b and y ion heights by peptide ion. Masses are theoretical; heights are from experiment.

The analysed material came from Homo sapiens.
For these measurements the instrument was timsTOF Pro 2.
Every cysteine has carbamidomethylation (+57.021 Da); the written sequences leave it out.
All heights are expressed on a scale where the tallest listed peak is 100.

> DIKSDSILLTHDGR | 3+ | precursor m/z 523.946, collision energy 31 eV
232.1404 : 100% = y2
242.6168 : 36% = y4^2
347.1674 : 33% = y3
444.2453 : 46% = b4
462.7667 : 38% = y8^2
484.2263 : 39% = y4
559.2722 : 33% = b5
563.7962 : 39% = y10^2
585.2739 : 81% = y5
607.3122 : 80% = y11^2
646.3043 : 60% = b6
671.3597 : 85% = y12^2
698.3580 : 78% = y6
698.3594 : 88% = b13^2
759.3883 : 36% = b7
811.4421 : 36% = y7
872.4724 : 27% = b8
924.5261 : 49% = y8
985.5565 : 41% = b9
1011.5582 : 19% = y9
1086.6041 : 5% = b10
1126.5851 : 21% = y10
1213.6172 : 12% = y11

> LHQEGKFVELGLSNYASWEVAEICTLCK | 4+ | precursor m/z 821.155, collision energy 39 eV
251.1503 : 29% = b2
307.1435 : 32% = y2
347.1876 : 38% = b6^2
379.2088 : 41% = b3
420.2275 : 51% = y3
470.2560 : 40% = b8^2
521.2752 : 43% = y4
591.3193 : 61% = b10^2
676.3721 : 98% = b12^2
681.3058 : 57% = y5
693.3679 : 36% = b6
704.8336 : 45% = y11^2
719.8881 : 42% = b13^2
776.9095 : 100% = b14^2
794.3899 : 49% = y6
858.4412 : 71% = b15^2
893.9598 : 56% = b16^2
923.4325 : 41% = y7
937.4758 : 66% = b17^2
939.5047 : 45% = b8
994.4696 : 40% = y8
1030.5154 : 27% = b18^2
1068.5472 : 30% = b9
1093.5381 : 23% = y9
1095.0367 : 37% = b19^2
1144.5709 : 38% = b20^2
1180.0895 : 23% = b21^2
1181.6313 : 17% = b10
1222.5806 : 34% = y10
1238.6528 : 13% = b11
1244.6108 : 35% = b22^2
1301.1528 : 31% = b23^2

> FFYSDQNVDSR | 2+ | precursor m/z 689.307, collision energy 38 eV
262.1510 : 23% = y2
295.1441 : 49% = b2
377.1779 : 31% = y3
458.2074 : 21% = b3
476.2463 : 14% = y4
545.2394 : 18% = b4
590.2892 : 29% = y5
718.3478 : 39% = y6
833.3748 : 41% = y7
902.3679 : 14% = b7
920.4068 : 79% = y8
1083.4701 : 100% = y9
1230.5386 : 20% = y10

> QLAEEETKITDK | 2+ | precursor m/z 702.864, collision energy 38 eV
262.1397 : 100% = y2
313.1870 : 30% = b3
363.1874 : 26% = y3
476.2715 : 17% = y4
571.2722 : 31% = b5
604.3665 : 30% = y5
834.4567 : 35% = y7
963.4993 : 21% = y8
1042.5415 : 5% = b9
1092.5419 : 24% = y9
1163.5790 : 24% = y10
1276.6631 : 15% = y11

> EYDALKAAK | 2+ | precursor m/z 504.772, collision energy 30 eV
289.1870 : 10% = y3
408.1401 : 17% = b3
417.2820 : 100% = y4
479.1772 : 4% = b4
530.3661 : 27% = y5
592.2613 : 31% = b5
601.4032 : 36% = y6
716.4301 : 38% = y7
791.3934 : 21% = b7
862.4305 : 23% = b8
879.4935 : 40% = y8

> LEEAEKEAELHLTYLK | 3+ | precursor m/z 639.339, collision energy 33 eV
243.1339 : 100% = b2
372.1765 : 65% = b3
387.7291 : 65% = y6^2
415.2005 : 42% = b7^2
423.2602 : 56% = y3
443.2137 : 55% = b4
444.2711 : 41% = y7^2
450.7191 : 53% = b8^2
524.3079 : 51% = y4
544.3110 : 55% = y9^2
571.7824 : 37% = b10^2
572.2562 : 39% = b5
637.3920 : 40% = y5
640.3119 : 53% = b11^2
672.8797 : 70% = y11^2
696.8539 : 43% = b12^2
737.4010 : 38% = y12^2
747.3777 : 39% = b13^2
772.9196 : 36% = y13^2
774.4509 : 19% = y6
828.9094 : 43% = b14^2
829.3938 : 70% = b7
837.4409 : 65% = y14^2
885.4514 : 48% = b15^2
887.5349 : 27% = y7
900.4309 : 27% = b8
901.9622 : 47% = y15^2
1016.5775 : 29% = y8
1029.4735 : 62% = b9
1087.6146 : 22% = y9
1142.5576 : 25% = b10

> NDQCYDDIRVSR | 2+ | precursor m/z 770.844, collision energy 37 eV
517.3205 : 99% = y4
518.1664 : 86% = b4
630.4045 : 81% = y5
745.4315 : 65% = y6
796.2567 : 47% = b6
911.2836 : 100% = b7
1024.3677 : 53% = b8
1366.5692 : 51% = b11